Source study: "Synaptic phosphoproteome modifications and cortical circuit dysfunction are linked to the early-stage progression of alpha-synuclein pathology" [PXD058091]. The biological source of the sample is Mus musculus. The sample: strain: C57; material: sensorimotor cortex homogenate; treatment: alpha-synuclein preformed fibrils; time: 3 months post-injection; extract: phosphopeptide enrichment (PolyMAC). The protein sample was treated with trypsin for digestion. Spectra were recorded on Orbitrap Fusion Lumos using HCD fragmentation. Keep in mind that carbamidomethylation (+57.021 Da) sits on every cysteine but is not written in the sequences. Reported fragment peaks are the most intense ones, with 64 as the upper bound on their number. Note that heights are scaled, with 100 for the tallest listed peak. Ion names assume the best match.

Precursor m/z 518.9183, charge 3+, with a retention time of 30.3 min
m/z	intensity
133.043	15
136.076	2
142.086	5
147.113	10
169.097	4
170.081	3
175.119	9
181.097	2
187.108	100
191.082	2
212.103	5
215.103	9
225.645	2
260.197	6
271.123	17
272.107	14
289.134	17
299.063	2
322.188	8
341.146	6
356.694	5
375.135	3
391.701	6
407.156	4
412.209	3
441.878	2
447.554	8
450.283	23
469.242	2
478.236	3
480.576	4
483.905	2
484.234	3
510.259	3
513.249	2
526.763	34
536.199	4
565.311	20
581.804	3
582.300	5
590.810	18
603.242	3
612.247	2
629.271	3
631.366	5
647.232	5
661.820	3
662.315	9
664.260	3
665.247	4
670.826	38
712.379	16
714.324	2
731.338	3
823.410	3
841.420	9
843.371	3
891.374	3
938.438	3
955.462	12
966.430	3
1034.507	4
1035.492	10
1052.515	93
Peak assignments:
| m/z | ion |
|---|---|
| 175.119 | y_1 +R |
| 322.188 | y_2 +F |
| 450.283 | y_3 +K |
| 225.645 | y_3²⁺ |
| 565.311 | y_4 +D |
| 712.379 | y_5 +F |
| 356.694 | y_5²⁺ |
| 841.420 | y_6 +E |
| 955.462 | y_7 +N |
| 478.236 | y_7²⁺ |
| 1052.515 | y_8 +P |
| 526.763 | y_8²⁺ |
| 590.810 | y_9²⁺ +K |
| 670.826 | y_10²⁺ +C |
| 447.554 | y_10³⁺ |
| 480.576 | y_11³⁺ +V |
| 215.103 | b_2 +DV |
| 375.135 | b_3 +C |
| 714.324 | b_6 +KPN |
| 843.371 | b_7 +E |
| 823.410 | y_6-H2O |
| 412.209 | y_6-H2O²⁺ |
| 938.438 | y_7-NH3 |
| 1034.507 | y_8-H2O |
| 1035.492 | y_8-NH3 |
| 581.804 | y_9-H2O²⁺ |
| 582.300 | y_9-NH3²⁺ |
| 661.820 | y_10-H2O²⁺ |
| 662.315 | y_10-NH3²⁺ |
| 187.108 | a_2 |
| 212.103 | int. PN |
| 289.134 | int. CK |
| 341.146 | int. PNE |
| 469.242 | int. KPNE |
| 603.242 | int. PNEFD |
| 731.338 | int. PNEFDK |
| 133.043 | immonium C(cam) |
Call: DVCKPNEFDKFR
Confidence in the match: firm, 99%
Alternative assignments: none
Mods: only the fixed ones
Elemental formula: C68H103N19O21S
Calculated mass: 1553.7297 Da
Intensity explained: 81%
Bonds covered: 11 of 11
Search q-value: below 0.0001
From protein: Protein Shroom2 (Shroom2, A2ALU4)
Residues: 1343-1354
Taxon: Mus musculus
Observed mass: 1553.733 Da